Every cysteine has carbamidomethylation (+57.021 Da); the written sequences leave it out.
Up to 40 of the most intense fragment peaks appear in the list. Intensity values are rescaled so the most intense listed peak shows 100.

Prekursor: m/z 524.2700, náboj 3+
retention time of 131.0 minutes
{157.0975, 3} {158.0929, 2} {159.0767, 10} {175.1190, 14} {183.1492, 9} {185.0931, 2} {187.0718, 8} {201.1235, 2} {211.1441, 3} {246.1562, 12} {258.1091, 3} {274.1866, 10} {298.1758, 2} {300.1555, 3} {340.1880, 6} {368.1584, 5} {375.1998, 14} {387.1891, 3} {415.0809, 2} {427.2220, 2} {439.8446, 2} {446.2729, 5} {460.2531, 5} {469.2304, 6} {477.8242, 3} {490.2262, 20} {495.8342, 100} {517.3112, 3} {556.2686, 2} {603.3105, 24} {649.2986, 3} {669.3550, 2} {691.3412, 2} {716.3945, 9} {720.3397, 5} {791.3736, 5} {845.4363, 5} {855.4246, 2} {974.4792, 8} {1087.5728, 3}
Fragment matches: internal SP-CO = 157.0975, y1-NH3 = 158.0929, a2 = 159.0767, y1 = 175.1190, internal PI-CO = 183.1492, internal SP = 185.0931, b2 = 187.0718, internal IS = 201.1235, internal PI = 211.1441, y2 = 246.1562, internal ISP = 298.1758, b3 = 300.1555, internal PIE = 340.1880, y3 = 375.1998, b4 = 387.1891, internal SPIE = 427.2220, internal PIEE = 469.2304, y4 = 490.2262, y5 = 603.3105, y6 = 716.3945, y7 = 845.4363, y8 = 974.4792, y9 = 1087.5728
Possible identities: {"DAISPIEEIIDEAR": "99%"}
Modifications: none | Theoretical neutral mass: 1569.7886 Da | Precursor error: -0.3 ppm | Bonds covered: 12 of 13 | Order taken from the database: D1-A2

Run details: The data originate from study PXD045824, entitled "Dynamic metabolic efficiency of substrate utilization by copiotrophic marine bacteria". The study covers Alteromonas macleodii and Ruegeria pomeroyi DSS-3. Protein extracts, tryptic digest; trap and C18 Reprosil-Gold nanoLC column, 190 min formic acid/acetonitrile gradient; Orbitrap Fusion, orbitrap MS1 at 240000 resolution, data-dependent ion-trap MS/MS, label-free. Sample details: strain: DSS-3; material: cells; medium: acetate. Enzyme used for proteolysis: trypsin. Acquisition was done on Orbitrap Fusion.